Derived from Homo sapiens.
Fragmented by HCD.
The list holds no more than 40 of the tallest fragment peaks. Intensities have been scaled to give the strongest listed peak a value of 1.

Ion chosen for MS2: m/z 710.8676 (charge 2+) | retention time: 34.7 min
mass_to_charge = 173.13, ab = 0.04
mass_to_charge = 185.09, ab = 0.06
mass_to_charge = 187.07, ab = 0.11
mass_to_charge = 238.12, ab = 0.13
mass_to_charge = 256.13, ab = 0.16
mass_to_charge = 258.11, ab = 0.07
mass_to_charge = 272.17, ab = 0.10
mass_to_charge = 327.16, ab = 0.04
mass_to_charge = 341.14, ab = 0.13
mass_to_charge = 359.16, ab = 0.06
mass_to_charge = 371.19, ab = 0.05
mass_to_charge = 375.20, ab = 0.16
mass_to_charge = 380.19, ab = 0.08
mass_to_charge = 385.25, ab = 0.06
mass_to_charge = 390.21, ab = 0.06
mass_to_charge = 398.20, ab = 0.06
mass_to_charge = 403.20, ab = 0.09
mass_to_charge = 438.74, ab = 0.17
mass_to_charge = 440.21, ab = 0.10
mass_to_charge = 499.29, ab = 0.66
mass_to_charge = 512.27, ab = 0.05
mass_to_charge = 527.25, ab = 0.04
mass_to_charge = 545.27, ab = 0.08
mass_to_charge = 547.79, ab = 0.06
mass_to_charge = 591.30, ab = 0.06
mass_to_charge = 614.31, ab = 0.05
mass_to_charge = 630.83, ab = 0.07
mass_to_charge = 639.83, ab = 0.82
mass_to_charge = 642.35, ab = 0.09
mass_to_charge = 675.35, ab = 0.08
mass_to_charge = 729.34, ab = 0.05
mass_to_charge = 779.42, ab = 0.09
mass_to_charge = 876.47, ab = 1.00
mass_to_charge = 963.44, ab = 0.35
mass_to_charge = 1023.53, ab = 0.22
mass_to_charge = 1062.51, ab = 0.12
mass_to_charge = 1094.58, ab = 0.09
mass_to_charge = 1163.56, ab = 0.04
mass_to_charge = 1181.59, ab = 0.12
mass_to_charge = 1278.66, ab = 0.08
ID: AAPSAFPHQELPR (very high, 99%)
Modified residues: none
Elemental formula: C64H97N19O18
Mass error: -3.7 ppm
Taxon: Homo sapiens
Order not shown by the fragments: Q9-E10, P12-R13
Ions assigned:
- int PS, 185.09
- int APS-H2O, 238.12
- int APS, 256.13
- int QE, 258.11
- y2, 272.17
- b4, 327.16
- int QEL, 371.19
- b5-H2O, 380.19
- y3, 385.25
- y6++, 390.21
- b5, 398.20
- int PSAF, 403.20
- y7++, 438.74
- y8++, 512.27
- b6-H2O, 527.25
- b6, 545.27
- y9++, 547.79
- y10++, 591.30
- y11-H2O++, 630.83
- y11++, 639.83
- y5, 642.35
- y12++, 675.35
- y6, 779.42
- y7, 876.47
- y8, 1023.53
- y9, 1094.58
- y10, 1181.59
- y11, 1278.66